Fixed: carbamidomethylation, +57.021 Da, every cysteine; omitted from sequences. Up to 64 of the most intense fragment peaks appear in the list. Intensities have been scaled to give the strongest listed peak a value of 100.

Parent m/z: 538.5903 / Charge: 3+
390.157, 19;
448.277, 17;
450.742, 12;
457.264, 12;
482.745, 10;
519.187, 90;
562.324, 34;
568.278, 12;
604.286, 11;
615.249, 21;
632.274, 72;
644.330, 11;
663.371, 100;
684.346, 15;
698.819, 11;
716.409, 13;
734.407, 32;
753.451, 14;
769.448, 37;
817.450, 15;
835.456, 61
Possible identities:
1. M(+15.99)QNELM(+15.99)TATNSLTK (prob. 99%)
Formula: C64H112N18O26S2; Monoisotopic mass: 1612.7437 Da; Precursor mass error: +3.3 ppm; Share of listed intensity explained: 75%; Bonds covered: 7 of 13; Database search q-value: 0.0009; Order not fixed by the main ion series: M1-E4, S11-K14
Marked peaks: 448.277 = y(4) | 482.745 = y(9)-18^2+ | 519.187 = b(4) | 562.324 = y(5) | 568.278 = b(5)-64 | 615.249 = b(5)-17 | 632.274 = b(5) | 663.371 = y(6) | 734.407 = y(7) | 817.450 = y(8)-18 | 835.456 = y(8)

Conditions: Derived from Arabidopsis thaliana. The sample: strain: Col-0; time: 2.5 weeks growth; medium: soil, 16 hour photoperiod. The digestion used trypsin. Note that the instrument was Q Exactive.